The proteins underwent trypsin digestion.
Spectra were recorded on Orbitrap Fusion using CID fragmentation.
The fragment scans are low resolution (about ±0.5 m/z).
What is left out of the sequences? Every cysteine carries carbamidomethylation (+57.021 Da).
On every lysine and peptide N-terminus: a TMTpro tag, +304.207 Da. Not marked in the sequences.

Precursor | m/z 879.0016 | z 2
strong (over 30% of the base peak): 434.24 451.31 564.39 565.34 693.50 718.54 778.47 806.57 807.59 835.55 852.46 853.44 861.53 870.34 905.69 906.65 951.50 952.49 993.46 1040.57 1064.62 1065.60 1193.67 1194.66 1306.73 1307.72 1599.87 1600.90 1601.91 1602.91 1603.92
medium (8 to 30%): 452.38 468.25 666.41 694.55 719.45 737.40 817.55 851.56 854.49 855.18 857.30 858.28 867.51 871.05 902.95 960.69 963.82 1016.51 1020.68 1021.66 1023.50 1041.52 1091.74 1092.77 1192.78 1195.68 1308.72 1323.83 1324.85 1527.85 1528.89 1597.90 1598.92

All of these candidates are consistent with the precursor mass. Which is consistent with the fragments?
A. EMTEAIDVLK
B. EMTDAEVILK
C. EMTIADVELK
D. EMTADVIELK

EMTADVIELK (D). Count the b and y ions that match: 11 for A, 12 for B, 12 for C and 18 for D.

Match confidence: 99%
Marked peaks: 852.46: b5, 1193.67: b8, 451.31: y1, 564.39: y2, 905.69: y5, 853.44: b5+i, 1064.62: b7, 693.50: y3, 1194.66: b8+i, 870.34: p-H2O²⁺, 951.50: b6, 806.57: y4, 1065.60: b7+i, 1307.72: b9+i, 434.24: b1, 1306.73: b9, 906.65: y5+i, 952.49: b6+i, 807.59: y4+i, 1323.83: y9, 1192.78: y8, 1324.85: y9+i, 1020.68: y6, 694.55: y3+i, 1091.74: y7, 666.41: b3, 737.40: b4, 452.38: y1+i, 1092.77: y7+i